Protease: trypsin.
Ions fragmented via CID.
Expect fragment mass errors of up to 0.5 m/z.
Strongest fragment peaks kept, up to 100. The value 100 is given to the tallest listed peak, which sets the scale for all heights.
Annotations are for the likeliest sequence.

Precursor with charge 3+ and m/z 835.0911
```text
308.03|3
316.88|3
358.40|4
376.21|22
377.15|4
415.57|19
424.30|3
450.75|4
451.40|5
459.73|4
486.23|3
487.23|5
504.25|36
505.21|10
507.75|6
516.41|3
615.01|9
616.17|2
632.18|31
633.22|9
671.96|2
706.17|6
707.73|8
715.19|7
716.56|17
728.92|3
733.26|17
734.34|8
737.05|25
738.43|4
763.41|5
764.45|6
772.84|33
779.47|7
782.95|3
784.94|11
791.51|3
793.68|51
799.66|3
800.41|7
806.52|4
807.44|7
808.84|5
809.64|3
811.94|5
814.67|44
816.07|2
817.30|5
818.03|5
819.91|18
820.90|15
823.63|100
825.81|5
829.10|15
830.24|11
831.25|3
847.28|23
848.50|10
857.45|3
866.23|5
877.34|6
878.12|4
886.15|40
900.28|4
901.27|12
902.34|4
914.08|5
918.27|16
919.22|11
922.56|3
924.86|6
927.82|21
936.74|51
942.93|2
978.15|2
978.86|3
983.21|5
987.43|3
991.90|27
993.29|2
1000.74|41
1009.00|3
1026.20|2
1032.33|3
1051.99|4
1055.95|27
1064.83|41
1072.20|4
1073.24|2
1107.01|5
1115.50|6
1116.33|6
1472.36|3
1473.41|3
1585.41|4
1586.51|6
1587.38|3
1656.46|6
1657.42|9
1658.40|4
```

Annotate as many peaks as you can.
376.21: y1
377.15: y1 iso1
504.25: y2
505.21: y2 iso1
632.18: y3
633.22: y3 iso1
707.73: y10-NH3++ or y10-H2O++
716.56: y10++
733.26: y4
734.34: y4 iso1
737.05: b11++
772.84: y11++
793.68: b12++
819.91: b13-H2O++
847.28: y5
886.15: b14++
900.28: y6-H2O
901.27: y6-NH3
902.34: y6-NH3 iso1
918.27: y6
919.22: y6 iso1
927.82: b15-NH3++ or b15-H2O++
936.74: b15++
991.90: b16-NH3++ or b16-H2O++
1000.74: b16++
1055.95: b17-NH3++ or b17-H2O++
1064.83: b17++
1072.20: b8
1073.24: b8 iso1
1115.50: y16++
1472.36: b11
1656.46: b13

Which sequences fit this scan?
LC(+57.02)QENQWLRDELANTQQK(+229.16)
Confidence: 0.99

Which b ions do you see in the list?
b8, b11, b12, b13, b14, b15, b16 and b17.